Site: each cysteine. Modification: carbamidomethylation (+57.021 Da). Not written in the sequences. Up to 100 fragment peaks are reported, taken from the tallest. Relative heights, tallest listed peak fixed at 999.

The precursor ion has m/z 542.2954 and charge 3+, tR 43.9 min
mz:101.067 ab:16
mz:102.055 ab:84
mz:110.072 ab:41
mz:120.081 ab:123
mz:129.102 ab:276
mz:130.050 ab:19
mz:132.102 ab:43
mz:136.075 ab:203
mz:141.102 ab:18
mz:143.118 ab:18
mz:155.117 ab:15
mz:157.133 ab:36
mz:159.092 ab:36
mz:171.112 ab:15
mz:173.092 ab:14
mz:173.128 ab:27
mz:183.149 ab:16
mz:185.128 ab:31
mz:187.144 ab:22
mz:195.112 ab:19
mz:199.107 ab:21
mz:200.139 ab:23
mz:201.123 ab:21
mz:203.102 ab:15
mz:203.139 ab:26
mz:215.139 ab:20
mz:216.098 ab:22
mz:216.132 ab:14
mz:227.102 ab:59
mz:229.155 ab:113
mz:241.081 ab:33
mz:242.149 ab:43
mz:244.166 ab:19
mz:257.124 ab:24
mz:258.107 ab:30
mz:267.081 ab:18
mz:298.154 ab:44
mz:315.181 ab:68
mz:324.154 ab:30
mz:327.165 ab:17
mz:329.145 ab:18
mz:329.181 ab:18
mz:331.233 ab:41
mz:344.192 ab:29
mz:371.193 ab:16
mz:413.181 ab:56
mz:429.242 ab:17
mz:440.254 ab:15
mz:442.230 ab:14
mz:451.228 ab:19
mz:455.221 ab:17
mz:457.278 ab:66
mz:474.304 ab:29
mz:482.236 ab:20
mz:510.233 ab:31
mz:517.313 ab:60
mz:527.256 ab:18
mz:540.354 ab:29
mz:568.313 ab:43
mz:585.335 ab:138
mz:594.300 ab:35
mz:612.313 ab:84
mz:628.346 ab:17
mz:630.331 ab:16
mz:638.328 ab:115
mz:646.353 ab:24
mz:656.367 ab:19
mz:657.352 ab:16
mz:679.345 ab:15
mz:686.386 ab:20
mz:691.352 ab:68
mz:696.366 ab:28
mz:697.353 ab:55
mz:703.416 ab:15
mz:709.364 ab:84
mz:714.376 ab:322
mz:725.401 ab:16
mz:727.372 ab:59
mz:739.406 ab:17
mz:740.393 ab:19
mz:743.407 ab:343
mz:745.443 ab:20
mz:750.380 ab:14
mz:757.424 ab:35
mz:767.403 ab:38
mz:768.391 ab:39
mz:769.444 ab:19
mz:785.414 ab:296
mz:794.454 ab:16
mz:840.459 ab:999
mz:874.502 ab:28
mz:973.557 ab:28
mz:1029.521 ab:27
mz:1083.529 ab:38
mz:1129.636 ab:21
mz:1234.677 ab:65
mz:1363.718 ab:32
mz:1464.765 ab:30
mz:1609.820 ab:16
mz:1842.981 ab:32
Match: KSQLQEAPPEWKAL (prob. 99%)
Elemental formula: C74H117N19O22
Species: Mus musculus
Measured neutral mass: 1623.864 Da
Order not fixed by the main ion series: K1-S2
Assignments: E immonium (102.055), y_1+ (132.102), W immonium (159.092), y_2-H2O+ (185.128), int. PP (195.112), b_2-NH3+ (199.107), int. KA (200.139), y_2+ (203.139), int. SQ (216.098), b_2+ (216.132), int. PE (227.102), int. QL (242.149), int. QE (258.107), int. WK (315.181), int. PPE (324.154), b_3-NH3+ (327.165), int. QEA (329.145), int. SQL (329.181), y_3+ (331.233), b_3+ (344.192), int. LQE (371.193), int. PEW (413.181), b_4-NH3+ (440.254), int. LQEA (442.230), b_4+ (457.278), int. PPEW (510.233), y_4+ (517.313), b_5-NH3+ (568.313), b_5+ (585.335), int. PEWKA (612.313), y_5-H2O+ (628.346), int. PPEWK (638.328), y_5+ (646.353), a_6+ (686.386), b_6-H2O+ (696.366), b_6-NH3+ (697.353), int. PPEWKA (709.364), b_6+ (714.376), y_6-H2O+ (725.401), y_6+ (743.407), a_7+ (757.424), b_7-H2O+ (767.403), b_7-NH3+ (768.391), b_7+ (785.414), y_7+ (840.459)

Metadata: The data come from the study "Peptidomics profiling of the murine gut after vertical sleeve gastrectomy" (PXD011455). This one is from Mus musculus. The study asks whether raised plasma GLP-1 and PYY after bariatric surgery come from changes in gut hormone production. Peptides were profiled in stomach, intestinal regions and pancreas of mice after vertical sleeve gastrectomy or sham surgery. Recorded for this sample: extract: 80% acetonitrile supernatant, HLB solid phase extraction, reduced and alkylated peptides. A protease was not used on the sample before the peptides were measured. The experiment used Q Exactive as its mass spectrometer.